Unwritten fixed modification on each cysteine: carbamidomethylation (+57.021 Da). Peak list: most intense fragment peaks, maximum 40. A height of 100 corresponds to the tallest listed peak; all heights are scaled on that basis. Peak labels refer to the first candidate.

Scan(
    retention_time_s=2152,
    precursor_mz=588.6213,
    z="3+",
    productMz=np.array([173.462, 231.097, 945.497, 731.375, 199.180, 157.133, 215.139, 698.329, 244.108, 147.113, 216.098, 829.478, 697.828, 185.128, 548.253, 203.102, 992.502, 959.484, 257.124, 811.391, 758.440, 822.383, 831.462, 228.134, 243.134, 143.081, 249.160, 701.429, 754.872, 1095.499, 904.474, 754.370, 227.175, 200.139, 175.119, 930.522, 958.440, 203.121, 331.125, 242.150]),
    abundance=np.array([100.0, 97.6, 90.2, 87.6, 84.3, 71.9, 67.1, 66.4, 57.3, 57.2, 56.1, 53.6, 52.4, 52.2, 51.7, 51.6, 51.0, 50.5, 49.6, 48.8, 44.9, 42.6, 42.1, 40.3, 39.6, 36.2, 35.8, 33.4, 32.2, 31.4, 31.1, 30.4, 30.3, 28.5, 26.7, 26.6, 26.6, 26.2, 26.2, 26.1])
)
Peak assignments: 175.119 [y1 +R]; 958.440 [y8]; 1095.499 [y9 +H]; 548.253 [y9²⁺]; 697.828 [y12²⁺ +DAI]; 754.370 [y13²⁺ +L]; 811.391 [y14²⁺ +N]; 143.081 [b2 +AA]; 257.124 [b3 +N]; 698.329 [y12²⁺ 13C]; 754.872 [y13²⁺ 13C]
Interpretation: AANLDAIHDTVHEMAR
Confidence: probable
Mods: none
Chemical formula: C73H118N24O25S
Calculated mass: 1762.8421 Da
Cleavages seen: 6 of 15
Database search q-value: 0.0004
Residues whose order the peaks leave open: D5-I7, D9-A15

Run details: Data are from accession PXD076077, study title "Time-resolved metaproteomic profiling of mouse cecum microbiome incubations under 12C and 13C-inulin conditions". Protein cleavage by trypsin. Acquisition: HCD on Orbitrap Fusion.